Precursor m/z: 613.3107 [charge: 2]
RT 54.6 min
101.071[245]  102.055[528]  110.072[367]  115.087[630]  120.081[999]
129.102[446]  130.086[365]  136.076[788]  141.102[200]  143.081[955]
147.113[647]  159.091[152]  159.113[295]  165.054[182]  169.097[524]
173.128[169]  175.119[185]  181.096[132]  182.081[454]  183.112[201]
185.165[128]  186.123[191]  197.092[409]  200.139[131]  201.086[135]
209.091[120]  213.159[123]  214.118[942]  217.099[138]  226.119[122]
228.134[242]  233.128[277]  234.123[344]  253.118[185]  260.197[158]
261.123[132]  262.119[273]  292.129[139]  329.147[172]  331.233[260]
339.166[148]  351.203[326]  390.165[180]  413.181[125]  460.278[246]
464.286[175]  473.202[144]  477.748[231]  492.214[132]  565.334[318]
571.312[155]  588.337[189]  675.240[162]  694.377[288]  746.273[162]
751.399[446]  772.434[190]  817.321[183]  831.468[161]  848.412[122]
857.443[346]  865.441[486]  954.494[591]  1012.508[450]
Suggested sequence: VNFNYQEALK (prob. 0.90)
Mods: none | Elemental formula: C56H84N14O17 | Calculated mass: 1224.6139 Da | Backbone bonds with an ion: 8 of 9 | Observed mass: 1224.607 Da
Explained peaks: 101.071 -> imm. Q | 102.055 -> imm. E | 120.081 -> imm. F | 129.102 -> y1-H2O | 130.086 -> y1-NH3 | 136.076 -> imm. Y | 147.113 -> y1 | 186.123 -> a2 | 197.092 -> b2-NH3 | 214.118 -> b2 | 260.197 -> y2 | 329.147 -> internal QEA | 331.233 -> y3 | 460.278 -> y4 | 571.312 -> y5-NH3 | 588.337 -> y5 | 751.399 -> y6 | 848.412 -> y7-NH3 | 865.441 -> y7 | 1012.508 -> y8

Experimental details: Material from Drosophila melanogaster was analysed. The protease here was trypsin. The mass spectrometer used was Q Exactive, with HCD as the fragmentation method.